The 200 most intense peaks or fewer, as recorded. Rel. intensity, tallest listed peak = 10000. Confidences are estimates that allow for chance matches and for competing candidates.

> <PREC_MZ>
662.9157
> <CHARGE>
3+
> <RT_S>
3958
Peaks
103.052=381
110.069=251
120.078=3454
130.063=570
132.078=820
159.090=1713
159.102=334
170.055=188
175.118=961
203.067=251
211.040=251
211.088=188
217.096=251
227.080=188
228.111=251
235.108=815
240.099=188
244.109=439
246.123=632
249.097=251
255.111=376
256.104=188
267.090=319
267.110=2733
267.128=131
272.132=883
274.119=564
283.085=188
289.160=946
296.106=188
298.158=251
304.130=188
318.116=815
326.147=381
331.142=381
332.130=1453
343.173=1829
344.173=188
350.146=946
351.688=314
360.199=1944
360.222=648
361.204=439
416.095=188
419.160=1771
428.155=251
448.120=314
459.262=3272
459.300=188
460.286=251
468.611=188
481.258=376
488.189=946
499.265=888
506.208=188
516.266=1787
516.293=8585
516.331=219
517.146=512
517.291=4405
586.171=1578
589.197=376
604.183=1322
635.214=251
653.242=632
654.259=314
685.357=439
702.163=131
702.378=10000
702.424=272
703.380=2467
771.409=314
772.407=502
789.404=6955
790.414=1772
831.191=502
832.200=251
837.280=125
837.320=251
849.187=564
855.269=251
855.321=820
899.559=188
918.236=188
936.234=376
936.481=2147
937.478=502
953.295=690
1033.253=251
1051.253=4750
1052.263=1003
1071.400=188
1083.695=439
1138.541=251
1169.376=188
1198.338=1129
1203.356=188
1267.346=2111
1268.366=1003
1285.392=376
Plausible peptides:
#1 HET[+79.9663]S[+79.9663]SM[+15.9949]SDFSWGVANR: very likely
Molecular formula: C76H113N23O34P2S
Share of listed intensity explained: 68%
Bond coverage: 13 of 15
Measured neutral mass: 1985.725 Da
Order taken from the database: H1-E2, S4-S5
Annotated peaks: 175.118: y1, 289.160: y2, 360.199: y3, 459.262: y4, 516.293: y5, 702.378: y6, 351.688: y6²⁺, 789.404: y7, 936.481: y8, 1138.541: y10, 267.110: b2, 448.120: b3, 702.163: b5, 849.187: b6, 936.234: b7, 468.611: b7²⁺, 1051.253: b8, 1198.338: b9, 272.132: y2-NH3, 343.173: y3-NH3, 499.265: y5-NH3, 685.357: y6-NH3, 249.097: b2-H2O, 350.146: b3-H3PO4, 517.146: b4-H3PO4, 604.183: b5-H3PO4, 831.191: b6-H2O, 416.095: b6-H2O²⁺, 1033.253: b8-H2O, 1267.346: b10-H2O, 203.067: int(SD), 217.096: int(FS-H2O), 235.108: int(FS), 244.109: int(WG), 246.123: int(SW-CO), 274.119: int(SW), 331.142: int(SWG), 110.069: imm. H, 159.090: imm. W, 361.204: y3 M+1, 703.380: y6 M+1, 790.414: y7 M+1, 832.200: b6-H2O M+1, 937.478: y8 M+1, 1052.263: b8 M+1

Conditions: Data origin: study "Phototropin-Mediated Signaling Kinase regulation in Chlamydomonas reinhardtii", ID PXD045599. organism=Chlamydomonas reinhardtii. The enzyme used for digestion was trypsin. MS used: TripleTOF 5600.